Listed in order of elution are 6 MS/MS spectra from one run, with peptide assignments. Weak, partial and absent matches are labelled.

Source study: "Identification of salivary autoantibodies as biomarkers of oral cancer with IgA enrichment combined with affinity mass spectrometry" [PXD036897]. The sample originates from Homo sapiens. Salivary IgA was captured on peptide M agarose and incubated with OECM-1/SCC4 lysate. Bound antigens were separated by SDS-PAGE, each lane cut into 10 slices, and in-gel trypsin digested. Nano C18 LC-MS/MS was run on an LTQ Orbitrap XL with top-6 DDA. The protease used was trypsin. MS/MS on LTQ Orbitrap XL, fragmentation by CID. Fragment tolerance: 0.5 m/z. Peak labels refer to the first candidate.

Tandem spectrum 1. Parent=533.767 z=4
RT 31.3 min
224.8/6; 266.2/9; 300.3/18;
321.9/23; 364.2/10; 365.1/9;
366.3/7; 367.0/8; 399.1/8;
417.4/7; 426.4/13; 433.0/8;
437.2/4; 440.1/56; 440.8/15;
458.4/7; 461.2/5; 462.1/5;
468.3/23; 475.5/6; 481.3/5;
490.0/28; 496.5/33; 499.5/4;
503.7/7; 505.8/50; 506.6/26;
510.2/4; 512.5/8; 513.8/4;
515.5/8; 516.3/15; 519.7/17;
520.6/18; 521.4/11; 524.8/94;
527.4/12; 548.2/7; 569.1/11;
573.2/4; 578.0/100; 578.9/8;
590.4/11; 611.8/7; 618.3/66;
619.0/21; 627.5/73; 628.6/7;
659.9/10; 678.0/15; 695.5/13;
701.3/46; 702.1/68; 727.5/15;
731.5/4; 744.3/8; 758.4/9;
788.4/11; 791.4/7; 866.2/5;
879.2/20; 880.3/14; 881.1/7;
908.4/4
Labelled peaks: 266.2 (b2) | 300.3 (b5^2) | 426.4 (y4-18) | 440.1 (b7^2) | 490.0 (b8^2) | 505.8 (b13^3) | 510.2 (b4-18) | 527.4 (y10^2) | 578.0 (y11^2) | 618.3 (y6) | 627.5 (y12^2) | 701.3 (b12^2) | 731.5 (y7) | 788.4 (y8)
First choice: HKVYAC[Trioxidation]EVTHQGLSSPVTK
Probability: 0.85
Close rivals: another sequence or form (0.15)
Chemical formula: C91H146N26O31S | Matched intensity: 42% | Neutral mass: 2131.039 Da

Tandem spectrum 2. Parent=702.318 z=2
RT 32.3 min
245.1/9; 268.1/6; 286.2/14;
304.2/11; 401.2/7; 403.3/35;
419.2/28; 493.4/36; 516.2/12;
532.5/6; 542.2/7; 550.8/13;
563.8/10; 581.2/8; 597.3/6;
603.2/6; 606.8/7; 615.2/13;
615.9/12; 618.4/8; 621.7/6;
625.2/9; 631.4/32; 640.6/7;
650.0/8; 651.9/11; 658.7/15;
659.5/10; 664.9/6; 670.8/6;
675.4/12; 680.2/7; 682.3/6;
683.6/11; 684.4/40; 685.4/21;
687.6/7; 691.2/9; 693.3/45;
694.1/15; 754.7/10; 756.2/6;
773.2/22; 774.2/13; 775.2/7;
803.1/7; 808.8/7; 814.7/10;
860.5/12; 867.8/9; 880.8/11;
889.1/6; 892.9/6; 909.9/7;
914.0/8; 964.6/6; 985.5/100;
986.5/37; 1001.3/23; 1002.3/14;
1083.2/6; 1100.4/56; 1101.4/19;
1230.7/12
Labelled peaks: 286.2 (b3-18 or y2-18) | 304.2 (y2 or b3) | 401.2 (b4-18) | 403.3 (y3) | 419.2 (b4) | 493.4 (y8^2) | 516.2 (y4 or b5) | 550.8 (y9^2) | 615.2 (y10^2) | 631.4 (y5) | 658.7 (y11^2) | 693.3 (precursor-18^2) | 773.2 (b7) | 985.5 (y8) | 986.5 (y8+i) | 1001.3 (b9) | 1002.3 (b9+i) | 1100.4 (y9 or b10)
First choice: SSEDPNE[Methyl]DIVER
Probability: 0.90
Close rivals: nothing close
Chemical formula: C56H90N16O26 | Matched intensity: 54% | Neutral mass: 1402.621 Da

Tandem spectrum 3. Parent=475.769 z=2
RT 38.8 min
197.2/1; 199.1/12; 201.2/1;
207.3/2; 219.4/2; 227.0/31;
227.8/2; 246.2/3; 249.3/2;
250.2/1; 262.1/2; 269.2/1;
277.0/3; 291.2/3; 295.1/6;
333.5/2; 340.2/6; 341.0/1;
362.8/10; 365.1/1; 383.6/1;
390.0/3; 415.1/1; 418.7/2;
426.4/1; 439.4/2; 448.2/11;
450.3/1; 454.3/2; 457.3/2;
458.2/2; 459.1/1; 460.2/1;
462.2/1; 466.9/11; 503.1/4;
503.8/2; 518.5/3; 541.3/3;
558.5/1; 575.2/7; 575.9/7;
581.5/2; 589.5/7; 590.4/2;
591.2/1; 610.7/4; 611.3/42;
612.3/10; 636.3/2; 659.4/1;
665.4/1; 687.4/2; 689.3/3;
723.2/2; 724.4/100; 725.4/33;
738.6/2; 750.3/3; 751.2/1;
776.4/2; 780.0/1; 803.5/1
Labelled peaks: 199.1 (a2) | 227.0 (b2) | 246.2 (y2) | 362.8 (y6^2) | 448.2 (y4) | 466.9 (precursor-18^2) | 724.4 (y6) | 725.4 (y6+i)
First choice: ILYLDSAR
Probability: 0.90
Close rivals: ILLYDSAR (0.05)
Chemical formula: C43H71N11O13 | Matched intensity: 55% | Neutral mass: 949.523 Da

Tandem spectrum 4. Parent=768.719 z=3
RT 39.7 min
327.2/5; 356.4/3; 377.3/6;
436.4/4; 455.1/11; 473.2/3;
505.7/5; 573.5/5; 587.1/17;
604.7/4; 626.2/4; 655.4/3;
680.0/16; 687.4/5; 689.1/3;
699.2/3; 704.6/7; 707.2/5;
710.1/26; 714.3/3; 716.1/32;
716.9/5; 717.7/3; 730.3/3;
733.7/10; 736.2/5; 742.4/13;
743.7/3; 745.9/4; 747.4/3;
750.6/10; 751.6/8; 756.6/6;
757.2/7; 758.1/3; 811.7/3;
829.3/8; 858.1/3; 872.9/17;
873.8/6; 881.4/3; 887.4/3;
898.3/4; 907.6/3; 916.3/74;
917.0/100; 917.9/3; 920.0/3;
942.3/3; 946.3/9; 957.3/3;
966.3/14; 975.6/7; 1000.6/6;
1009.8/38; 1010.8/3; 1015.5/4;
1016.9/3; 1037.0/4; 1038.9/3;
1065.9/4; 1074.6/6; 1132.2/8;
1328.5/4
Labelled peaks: 455.1 (b5-18) | 587.1 (y10^2) | 710.1 (y19-18^3) | 716.1 (y12^2 or y19^3) | 872.9 (y15^2) | 881.4 (y8) | 916.3 (y16^2) | 966.3 (y17^2) | 1009.8 (y18^2) | 1016.9 (b19^2)
First choice: ASQSVSSNLAWYQ[Deamidated]QKPGQAPR
Probability: 0.50
Close rivals: ASQSVSSNLAWYQQKPGQ[Deamidated]APR (0.20); ASQSVSSNLAWYQQ[Deamidated]KPGQAPR (0.15); ASQSVSSN[Deamidated]LAWYQQKPGQAPR (0.05)
Neutral mass: 2303.135 Da

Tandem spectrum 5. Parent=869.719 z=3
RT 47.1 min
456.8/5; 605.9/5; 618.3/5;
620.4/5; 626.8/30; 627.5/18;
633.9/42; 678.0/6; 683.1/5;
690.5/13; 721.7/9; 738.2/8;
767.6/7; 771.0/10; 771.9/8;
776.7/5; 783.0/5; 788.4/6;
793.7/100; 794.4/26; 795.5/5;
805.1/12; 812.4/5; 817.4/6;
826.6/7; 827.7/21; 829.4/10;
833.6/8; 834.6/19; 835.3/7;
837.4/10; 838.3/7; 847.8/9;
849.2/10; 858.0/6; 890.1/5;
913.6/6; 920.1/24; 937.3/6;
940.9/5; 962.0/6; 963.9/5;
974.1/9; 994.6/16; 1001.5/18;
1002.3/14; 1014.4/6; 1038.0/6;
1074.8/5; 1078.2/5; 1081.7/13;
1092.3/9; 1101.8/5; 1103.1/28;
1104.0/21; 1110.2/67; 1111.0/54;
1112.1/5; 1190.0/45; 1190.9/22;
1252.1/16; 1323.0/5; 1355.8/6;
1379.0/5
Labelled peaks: 620.4 (b5) | 626.8 (y11^2) | 721.7 (y19^3) | 738.2 (y6) | 776.7 (y14^2) | 793.7 (y21^3) | 835.3 (b15^2) | 994.6 (y18^2) | 1081.7 (y19^2) | 1110.2 (y20^2) | 1190.0 (y21^2)
First choice: DLC[Carbamidomethyl]GC[Propionamide]YSVSSVLPGC[Carbamidomethyl]AEPWNHGK
Probability: 0.40
Close rivals: another sequence or form (0.60)
Neutral mass: 2606.135 Da

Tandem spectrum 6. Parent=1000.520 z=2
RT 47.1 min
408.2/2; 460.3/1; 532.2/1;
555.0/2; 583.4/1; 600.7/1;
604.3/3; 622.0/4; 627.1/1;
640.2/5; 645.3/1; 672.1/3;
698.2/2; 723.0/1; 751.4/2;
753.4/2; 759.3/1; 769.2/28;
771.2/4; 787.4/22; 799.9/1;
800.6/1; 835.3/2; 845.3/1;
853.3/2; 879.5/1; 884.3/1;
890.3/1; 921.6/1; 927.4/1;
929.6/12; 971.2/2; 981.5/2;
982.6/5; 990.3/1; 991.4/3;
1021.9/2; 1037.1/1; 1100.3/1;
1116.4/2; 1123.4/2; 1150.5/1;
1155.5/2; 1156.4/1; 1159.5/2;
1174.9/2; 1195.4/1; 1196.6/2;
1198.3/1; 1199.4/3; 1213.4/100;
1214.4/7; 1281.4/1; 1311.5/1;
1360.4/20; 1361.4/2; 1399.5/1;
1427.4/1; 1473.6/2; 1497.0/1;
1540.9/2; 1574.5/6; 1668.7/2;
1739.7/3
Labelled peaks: 555.0 (y5-18) | 622.0 (b7-18) | 640.2 (b7) | 769.2 (b8-18) | 787.4 (b8) | 929.6 (y17^2) | 981.5 (b10) | 991.4 (precursor-18^2) | 1213.4 (y11) | 1214.4 (y11+i) | 1360.4 (y12) | 1361.4 (y12+i) | 1540.9 (b15) | 1574.5 (y14) | 1739.7 (b17)
First choice: AAPSVTLFPPSSEE[Methyl]LQANK
Probability: 0.45
Close rivals: AAPSVTLFPPSSE[Methyl]ELQANK (0.45)
Neutral mass: 1999.025 Da